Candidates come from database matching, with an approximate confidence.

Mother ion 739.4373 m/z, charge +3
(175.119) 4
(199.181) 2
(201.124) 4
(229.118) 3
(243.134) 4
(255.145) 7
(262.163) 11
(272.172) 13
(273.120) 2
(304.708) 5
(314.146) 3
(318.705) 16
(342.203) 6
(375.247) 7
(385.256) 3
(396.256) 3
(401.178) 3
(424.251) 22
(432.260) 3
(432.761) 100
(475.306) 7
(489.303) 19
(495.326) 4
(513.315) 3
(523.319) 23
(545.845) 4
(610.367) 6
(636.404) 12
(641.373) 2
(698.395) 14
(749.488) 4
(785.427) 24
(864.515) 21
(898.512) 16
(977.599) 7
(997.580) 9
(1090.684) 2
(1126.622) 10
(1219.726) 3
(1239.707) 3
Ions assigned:
ion	m/z
b6++	432.761
y7	785.427
b3	523.319
b2	424.251
b6	864.515
b7++	489.303
y8	898.512
b4++	318.705
y6	698.395
y2	272.172
b4	636.404
b3++	262.163
y10	1126.622
y9	997.580
b7	977.599
b5++	375.247
y2-NH3	255.145
int(LLD)	342.203
b9++	610.367
y1	175.119
b5	749.488
a3	495.326
b8++	545.845
int(LE)	243.134
int(LS)	201.124
b9	1219.726
y3	385.256
a2	396.256
int(LD)	229.118
y11	1239.707
int(SGQQ)	401.178
y4	513.315
int(GQQ)	314.146
int(SGQ)	273.120
b8	1090.684
y5	641.373
Best hit: [+229.1629]-GHVLLDLLEVLSGQQLPR
Probability correct: 0.99
Close rivals: none found
Modifications: a TMT 6/10/11-plex tag on the N-terminus
Formula: C97[13C]4H171N26[15N]O28
Share of listed intensity explained: 96%
Backbone bonds with an ion: 16 of 17
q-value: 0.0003
Protein: Nesprin-2 (SYNE2, Q8WXH0)
Protein positions: 64-81
Species: Homo sapiens
Order not fixed by the main ion series: G1-H2

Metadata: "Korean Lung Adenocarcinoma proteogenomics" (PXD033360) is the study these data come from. Taxon: Homo sapiens. Sample conditions: material: lung tissue; clinical group: never-smoker lung adenocarcinoma without EGFR or ALK alteration; extract: tryptic peptides, high-pH reversed-phase fraction, global proteome; fraction: 14. Proteolysis was carried out with trypsin. For these measurements the instrument was Q Exactive and fragmentation was done by HCD.